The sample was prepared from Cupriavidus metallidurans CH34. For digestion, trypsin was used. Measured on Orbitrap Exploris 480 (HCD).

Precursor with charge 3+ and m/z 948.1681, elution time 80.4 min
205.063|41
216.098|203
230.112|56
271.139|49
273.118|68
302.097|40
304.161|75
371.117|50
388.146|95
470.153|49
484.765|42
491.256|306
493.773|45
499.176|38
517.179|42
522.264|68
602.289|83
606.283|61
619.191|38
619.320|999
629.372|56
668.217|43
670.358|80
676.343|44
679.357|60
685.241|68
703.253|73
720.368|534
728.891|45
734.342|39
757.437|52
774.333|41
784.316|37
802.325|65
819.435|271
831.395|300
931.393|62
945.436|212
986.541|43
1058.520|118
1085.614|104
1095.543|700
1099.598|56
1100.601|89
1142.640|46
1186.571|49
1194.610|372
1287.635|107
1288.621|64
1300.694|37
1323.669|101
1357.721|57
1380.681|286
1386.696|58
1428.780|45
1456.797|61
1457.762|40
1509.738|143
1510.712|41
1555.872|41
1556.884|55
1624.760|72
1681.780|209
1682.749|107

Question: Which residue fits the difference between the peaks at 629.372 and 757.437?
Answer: Spacing 128.065 -> glutamine (Q), residue mass 128.059.

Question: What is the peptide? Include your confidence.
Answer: RPYIVQQTVGGTGVVTQINPGAN(+0.98)ATGSR
ID confidence: almost certain

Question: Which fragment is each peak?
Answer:
* 491.256 = y5
* 831.395 = y9
* 945.436 = y10
* 216.098 = GGT internal
* 1058.520 = y11
* 1287.635 = y13
* 1085.614 = b9
* 670.358 = b13-H2O²⁺
* 273.118 = GGTG internal
* 1456.797 = b14
* 606.283 = y6
* 679.357 = b13²⁺
* 1386.696 = y14
* 1357.721 = b13
* 629.372 = b5
* 230.112 = ATG internal
* 1556.884 = b15 iso1
* 757.437 = b6
* 1186.571 = y12
* 1142.640 = b10
* 728.891 = b14²⁺
* 493.773 = b8²⁺
* 986.541 = b8
* 484.765 = b8-H2O²⁺
* 1555.872 = b15
* 734.342 = y8
* 1300.694 = b12

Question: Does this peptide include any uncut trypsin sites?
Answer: No, none.

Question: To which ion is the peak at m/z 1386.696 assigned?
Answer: At m/z 1386.696: y14, corresponding to the last 14 residues (VTQINPGANATGSR), charge 1+.

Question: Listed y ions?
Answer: y5, y6, y8, y9, y10, y11, y12, y13 and y14.